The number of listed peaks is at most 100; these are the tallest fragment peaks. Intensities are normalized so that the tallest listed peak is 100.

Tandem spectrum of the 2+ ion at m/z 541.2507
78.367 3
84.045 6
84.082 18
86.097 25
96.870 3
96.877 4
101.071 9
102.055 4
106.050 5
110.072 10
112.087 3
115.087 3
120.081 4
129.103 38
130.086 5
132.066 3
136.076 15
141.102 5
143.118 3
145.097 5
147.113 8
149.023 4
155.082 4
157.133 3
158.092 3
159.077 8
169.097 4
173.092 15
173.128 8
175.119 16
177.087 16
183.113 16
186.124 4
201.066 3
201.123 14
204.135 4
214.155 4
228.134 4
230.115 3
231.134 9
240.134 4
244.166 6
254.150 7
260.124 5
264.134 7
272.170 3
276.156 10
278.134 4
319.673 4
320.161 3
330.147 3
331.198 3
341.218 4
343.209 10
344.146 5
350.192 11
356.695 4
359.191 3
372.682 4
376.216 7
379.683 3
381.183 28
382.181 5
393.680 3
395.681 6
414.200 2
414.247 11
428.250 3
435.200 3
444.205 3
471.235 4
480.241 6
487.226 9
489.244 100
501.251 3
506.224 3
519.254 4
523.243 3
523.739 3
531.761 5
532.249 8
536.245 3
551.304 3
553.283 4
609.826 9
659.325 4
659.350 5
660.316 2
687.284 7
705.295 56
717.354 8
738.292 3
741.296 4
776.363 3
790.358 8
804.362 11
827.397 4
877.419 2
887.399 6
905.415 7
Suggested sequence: GRSDAW(diox)VTAS
Confidence: 90%
Elemental formula: C44H68N14O18
Theoretical neutral mass: 1080.4836 Da
Matched intensity: 21%
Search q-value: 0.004
Precursor neutral mass: 1080.487 Da
Residues whose order the peaks leave open: G1-A5
Matched peaks: 106.050 (y1); 177.087 (y2); 278.134 (y3); 487.226 (b5); 705.295 (b6); 804.362 (b7); 905.415 (b8); 159.077 (y2-H2O); 260.124 (y3-H2O); 359.191 (y4-H2O); 687.284 (b6-H2O); 344.146 (b6-H2O(2+)); 393.680 (b7-H2O(2+)); 887.399 (b8-H2O); 444.205 (b8-H2O(2+)); 776.363 (a7); 877.419 (a8); 532.249 (precursor-H2O(2+)); 112.087 (imm. R-NH3)

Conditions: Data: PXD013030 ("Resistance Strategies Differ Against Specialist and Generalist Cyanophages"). Conditions of this sample: organism: Synechococcus; treatment: cyanophage infection. Cleaved with trypsin. The spectra come from Q Exactive, and fragmentation was by HCD.